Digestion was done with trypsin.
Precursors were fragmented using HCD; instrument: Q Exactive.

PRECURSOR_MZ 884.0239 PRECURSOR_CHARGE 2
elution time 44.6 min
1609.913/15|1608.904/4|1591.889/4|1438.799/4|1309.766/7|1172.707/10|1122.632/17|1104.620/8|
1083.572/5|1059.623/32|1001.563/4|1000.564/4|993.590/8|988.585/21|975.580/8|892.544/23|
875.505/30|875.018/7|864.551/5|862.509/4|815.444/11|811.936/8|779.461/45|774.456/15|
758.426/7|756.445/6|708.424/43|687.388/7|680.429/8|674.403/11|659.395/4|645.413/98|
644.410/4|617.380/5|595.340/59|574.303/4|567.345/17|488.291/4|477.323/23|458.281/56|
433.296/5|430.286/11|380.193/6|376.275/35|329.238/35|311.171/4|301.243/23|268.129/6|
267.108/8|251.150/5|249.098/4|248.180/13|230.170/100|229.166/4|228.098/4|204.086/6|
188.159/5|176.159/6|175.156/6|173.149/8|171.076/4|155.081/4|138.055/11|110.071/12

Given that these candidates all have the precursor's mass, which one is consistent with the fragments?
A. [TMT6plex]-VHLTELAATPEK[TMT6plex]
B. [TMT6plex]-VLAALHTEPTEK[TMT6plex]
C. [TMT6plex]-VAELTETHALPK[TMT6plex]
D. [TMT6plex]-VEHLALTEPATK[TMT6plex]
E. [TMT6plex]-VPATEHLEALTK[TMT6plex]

(D)
Matched ions (b and y): 6 for A, 3 for B, 3 for C, 18 for D and 4 for E.

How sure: 99%
Peak labels: tag ion 230.170, y4 645.413, b3 595.340, b2 458.281, b5 779.461, b4 708.424, b1 329.238, y1 376.275, y8 1059.623, y6 875.505, a1 301.243, b6 892.544, y2 477.323, y7 988.585, b8 1122.632, a3 567.345, y5 774.456, imm H 110.071, a2 430.286, y9 1172.707, b7-18 975.580, b8-18 1104.620, a4 680.429, internal-EH 267.108, b7 993.590, prec-18^2+ 875.018, y10 1309.766, b11-18^2+ 687.388, internal-EHL 380.193, y5-18 756.445, internal-HL 251.150, a6 864.551, internal-EH-18 249.098, y11 1438.799, b7-18^2+ 488.291